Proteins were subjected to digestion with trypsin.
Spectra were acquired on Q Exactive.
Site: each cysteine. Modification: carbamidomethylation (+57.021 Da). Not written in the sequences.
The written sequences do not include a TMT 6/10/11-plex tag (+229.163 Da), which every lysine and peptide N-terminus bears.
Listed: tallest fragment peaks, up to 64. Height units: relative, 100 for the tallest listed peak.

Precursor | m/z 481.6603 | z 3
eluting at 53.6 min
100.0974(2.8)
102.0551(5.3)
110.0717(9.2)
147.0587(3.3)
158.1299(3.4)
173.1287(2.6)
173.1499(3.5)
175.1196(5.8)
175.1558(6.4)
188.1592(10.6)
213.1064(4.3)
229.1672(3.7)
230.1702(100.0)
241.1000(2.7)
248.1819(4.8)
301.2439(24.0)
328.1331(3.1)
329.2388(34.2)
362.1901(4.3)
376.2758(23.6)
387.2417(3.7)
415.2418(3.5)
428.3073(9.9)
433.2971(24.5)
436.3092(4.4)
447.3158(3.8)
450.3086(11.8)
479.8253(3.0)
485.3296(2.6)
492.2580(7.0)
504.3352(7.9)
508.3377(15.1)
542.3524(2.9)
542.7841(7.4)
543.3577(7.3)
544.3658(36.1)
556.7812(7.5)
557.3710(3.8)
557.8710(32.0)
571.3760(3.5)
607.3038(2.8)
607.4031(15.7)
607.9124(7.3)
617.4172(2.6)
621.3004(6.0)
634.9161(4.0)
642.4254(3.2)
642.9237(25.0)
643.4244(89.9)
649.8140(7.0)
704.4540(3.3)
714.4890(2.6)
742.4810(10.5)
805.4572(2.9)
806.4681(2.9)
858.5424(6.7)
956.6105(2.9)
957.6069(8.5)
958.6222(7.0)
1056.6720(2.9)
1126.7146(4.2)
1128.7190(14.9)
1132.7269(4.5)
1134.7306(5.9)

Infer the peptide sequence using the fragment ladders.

For the precursor at m/z 481.6603 in charge state 3+, the neutral mass is 1441.959 Da.

Take water plus a proton (19.018) as the start and read the y series from the C-terminus:
y1 376.2758: +357.2580 = K(+229.16)
y2 447.3158: +71.0400 = A
y3 544.3658: +97.0500 = P
Gap from the last y ion to MH+: 898.60 = an unassigned stretch

Here is the b series, read from the N-terminus and starting from a proton (1.007):
b1 329.2388: +328.2315 = V with the terminal +229.16
b2 428.3073: +99.0685 = V
b3 485.3296: +57.0223 = G
b4 542.3524: +57.0228 = G

b 542.3524 plus y 544.3658 differs from the neutral mass plus two protons by 357.26 = K(+229.16)

The spectrum is assigned to VVGGKPAK, calculated mass 1441.959 Da.

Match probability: 99%
Assignments:
tag ion: 230.1702
y3: 544.3658
b1: 329.2388
y7++: 557.8710
a1: 301.2439
y1: 376.2758
y6++: 508.3377
b5++: 450.3086
b2: 428.3073
y2: 447.3158
int VGGK: 571.3760
y5++: 479.8253
b4: 542.3524
b3: 485.3296